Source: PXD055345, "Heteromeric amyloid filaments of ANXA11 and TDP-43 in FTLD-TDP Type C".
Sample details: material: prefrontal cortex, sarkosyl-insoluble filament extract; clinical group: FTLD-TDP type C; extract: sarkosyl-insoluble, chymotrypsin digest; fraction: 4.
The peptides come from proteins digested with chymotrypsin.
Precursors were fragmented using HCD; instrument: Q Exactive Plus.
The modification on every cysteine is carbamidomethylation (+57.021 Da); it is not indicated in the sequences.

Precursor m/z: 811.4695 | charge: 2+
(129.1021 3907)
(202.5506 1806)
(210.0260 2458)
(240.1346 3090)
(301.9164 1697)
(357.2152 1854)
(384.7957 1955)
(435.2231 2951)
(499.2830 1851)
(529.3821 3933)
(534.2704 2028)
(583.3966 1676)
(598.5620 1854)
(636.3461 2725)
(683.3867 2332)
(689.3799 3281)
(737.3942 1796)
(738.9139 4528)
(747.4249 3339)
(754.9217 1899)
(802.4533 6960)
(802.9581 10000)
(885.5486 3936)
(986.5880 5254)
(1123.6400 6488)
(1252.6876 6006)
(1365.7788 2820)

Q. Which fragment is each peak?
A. [(240.1346, "b2-NH3"), (499.2830, "b4"), (529.3821, "y4"), (636.3461, "b5"), (683.3867, "y11^2"), (689.3799, "b11^2"), (737.3942, "b6"), (738.9139, "y12-NH3^2"), (747.4249, "y12^2"), (802.4533, "p-H2O^2"), (802.9581, "p-NH3^2"), (885.5486, "y7"), (986.5880, "y8"), (1123.6400, "y9"), (1252.6876, "y10"), (1365.7788, "y11")]

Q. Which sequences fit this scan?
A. KQIEHTLNEKRIL [0.99]

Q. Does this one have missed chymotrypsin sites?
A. 1 left uncut: after L7.